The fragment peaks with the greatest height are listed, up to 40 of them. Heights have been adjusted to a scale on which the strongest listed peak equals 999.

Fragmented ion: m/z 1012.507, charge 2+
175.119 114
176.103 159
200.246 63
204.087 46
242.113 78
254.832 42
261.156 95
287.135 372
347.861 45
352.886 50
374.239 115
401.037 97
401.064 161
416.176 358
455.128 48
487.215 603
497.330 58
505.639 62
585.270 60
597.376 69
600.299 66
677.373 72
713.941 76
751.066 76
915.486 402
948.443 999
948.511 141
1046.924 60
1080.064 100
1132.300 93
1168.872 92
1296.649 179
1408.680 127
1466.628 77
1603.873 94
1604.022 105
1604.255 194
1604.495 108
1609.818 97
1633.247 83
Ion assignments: 261.16 -> y2+ +NK, 374.24 -> y3+ +L, 1296.65 -> y11+, 287.14 -> b2+ +[Carbamidomethyl]-TQ, 416.18 -> b3+ +E, 487.22 -> b4+ +A, 600.30 -> b5+ +L
Putative peptide: [Carbamidomethyl]-TQEALQAEEDKVNHLNK, probability 40%
Precursor neutral mass: 2022.999 Da

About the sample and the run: In terms of species, the sample is from Schistosoma mansoni. Sample details: material: esophageal fragment; time: adult, 45 days after mouse infection. The digest was prepared with trypsin.